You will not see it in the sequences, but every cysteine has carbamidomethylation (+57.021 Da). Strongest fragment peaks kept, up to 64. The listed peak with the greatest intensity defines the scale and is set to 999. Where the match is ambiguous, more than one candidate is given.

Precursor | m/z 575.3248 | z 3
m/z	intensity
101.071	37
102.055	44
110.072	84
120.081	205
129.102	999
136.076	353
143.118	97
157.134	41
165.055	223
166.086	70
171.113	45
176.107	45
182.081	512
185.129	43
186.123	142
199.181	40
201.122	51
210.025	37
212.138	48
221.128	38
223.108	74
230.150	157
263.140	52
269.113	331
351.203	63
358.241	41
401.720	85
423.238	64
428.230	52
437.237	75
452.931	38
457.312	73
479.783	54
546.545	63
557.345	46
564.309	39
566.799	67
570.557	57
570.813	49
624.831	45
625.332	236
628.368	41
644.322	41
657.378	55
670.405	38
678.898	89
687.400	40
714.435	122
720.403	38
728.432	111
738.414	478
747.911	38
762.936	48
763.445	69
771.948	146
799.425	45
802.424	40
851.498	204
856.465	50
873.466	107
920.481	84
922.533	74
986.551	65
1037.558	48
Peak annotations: immonium E = 102.06, immonium Y = 136.08, int(AL-CO) = 157.13, b3-NH3++ = 171.11, y1+ = 182.08, int(AL) = 185.13, int(VT) = 201.12, b2-H2O+ = 212.14, b2+ = 230.15, y2+ = 269.11, b3+ = 358.24, b7++ = 401.72, b8-H2O++ = 428.23, b8++ = 437.24, b4+ = 457.31, y5+ = 625.33, b11++ = 628.37, b12++ = 678.90, b6+ = 687.40, y6-H2O+ = 720.40, b13++ = 728.43, y6+ = 738.41, y13++ = 747.91, b14-H2O++ = 762.94, b14++ = 771.95, b7+ = 802.42, y7+ = 851.50, b8+ = 873.47, y8+ = 922.53, b9+ = 986.55, y9+ = 1037.56
Possible peptides:
1. TKKVTEDALIRTVSY, almost certain
Mass error: +0.6 ppm
Intensity explained: 54%
Cleavages seen: 12 of 14
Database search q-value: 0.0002
Source protein: 2',5'-phosphodiesterase 12 (PDE12, Q6L8Q7)
Location: 286-300
Neutral mass: 1722.953 Da

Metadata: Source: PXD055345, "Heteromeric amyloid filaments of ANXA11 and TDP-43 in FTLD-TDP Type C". Sample species: Homo sapiens. Sample conditions: material: prefrontal cortex, sarkosyl-insoluble filament extract; clinical group: FTLD-TDP type C; extract: sarkosyl-insoluble, chymotrypsin digest; fraction: 4. Digestion enzyme: chymotrypsin. Spectra were recorded on Q Exactive Plus using HCD fragmentation.